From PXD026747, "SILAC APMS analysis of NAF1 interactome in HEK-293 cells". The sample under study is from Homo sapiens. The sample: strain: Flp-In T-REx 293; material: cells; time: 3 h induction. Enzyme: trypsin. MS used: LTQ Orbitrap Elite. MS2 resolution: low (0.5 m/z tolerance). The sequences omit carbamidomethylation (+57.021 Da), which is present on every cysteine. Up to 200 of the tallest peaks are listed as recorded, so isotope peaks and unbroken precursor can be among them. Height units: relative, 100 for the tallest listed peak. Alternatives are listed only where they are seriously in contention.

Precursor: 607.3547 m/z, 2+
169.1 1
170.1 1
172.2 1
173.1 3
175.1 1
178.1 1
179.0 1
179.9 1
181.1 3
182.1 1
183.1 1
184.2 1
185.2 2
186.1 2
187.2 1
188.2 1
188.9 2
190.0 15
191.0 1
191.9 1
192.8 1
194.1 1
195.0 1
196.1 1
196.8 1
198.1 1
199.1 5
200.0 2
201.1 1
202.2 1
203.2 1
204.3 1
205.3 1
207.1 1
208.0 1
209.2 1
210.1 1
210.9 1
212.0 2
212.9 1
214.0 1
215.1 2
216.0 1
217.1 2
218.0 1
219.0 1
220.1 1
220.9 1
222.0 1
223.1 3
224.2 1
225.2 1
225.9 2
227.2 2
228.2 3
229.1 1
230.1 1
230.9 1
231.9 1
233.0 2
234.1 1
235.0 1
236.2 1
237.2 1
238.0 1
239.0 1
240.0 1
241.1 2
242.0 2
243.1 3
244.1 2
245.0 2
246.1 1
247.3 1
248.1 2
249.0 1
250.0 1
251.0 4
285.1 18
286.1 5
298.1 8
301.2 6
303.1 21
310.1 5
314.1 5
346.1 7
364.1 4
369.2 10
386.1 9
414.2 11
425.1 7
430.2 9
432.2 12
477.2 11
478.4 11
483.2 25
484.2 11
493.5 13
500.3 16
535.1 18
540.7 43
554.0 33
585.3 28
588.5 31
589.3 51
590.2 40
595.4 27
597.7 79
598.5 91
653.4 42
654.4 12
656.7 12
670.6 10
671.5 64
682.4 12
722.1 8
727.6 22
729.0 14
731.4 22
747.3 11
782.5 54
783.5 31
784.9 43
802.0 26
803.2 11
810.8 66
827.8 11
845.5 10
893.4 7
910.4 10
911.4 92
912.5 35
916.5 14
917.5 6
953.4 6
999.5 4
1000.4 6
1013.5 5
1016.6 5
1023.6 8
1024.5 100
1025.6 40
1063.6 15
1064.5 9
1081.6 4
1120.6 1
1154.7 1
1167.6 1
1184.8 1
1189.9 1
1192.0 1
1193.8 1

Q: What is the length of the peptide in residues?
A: Peptide length = 11 residues.

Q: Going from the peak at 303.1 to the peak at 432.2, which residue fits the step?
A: Gap 129.1: glutamate (E), residue mass 129.0.

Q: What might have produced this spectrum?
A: GK(+4.03)IEEAVNAFK(+4.03) [high]

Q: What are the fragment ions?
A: b_2-NH3 173.1 | b_2 190.0 | y_2 298.1 | b_3 303.1 | y_3 369.2 | b_4-H2O 414.2 | b_4 432.2 | y_4 483.2 | y_4 13C 484.2 | parent-H2O++ 598.5 | y_6 653.4 | y_6 13C 654.4 | b_7 731.4 | y_7 782.5 | y_7 13C 783.5 | b_8 845.5 | y_8-H2O 893.4 | y_8 911.4 | y_8 13C 912.5 | b_9 916.5 | b_9 13C 917.5 | y_9 1024.5 | y_9 13C 1025.6 | b_10 1063.6 | b_10 13C 1064.5

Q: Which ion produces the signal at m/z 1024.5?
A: The annotation at m/z 1024.5 is y_9, which stands for the last 9 residues (IEEAVNAFK), charge 1+.

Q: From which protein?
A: Aspartyl/asparaginyl beta-hydroxylase (ASPH, Q12797), residues 355 to 365.

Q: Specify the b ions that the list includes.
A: b2, b3, b4, b7, b8, b9 and b10.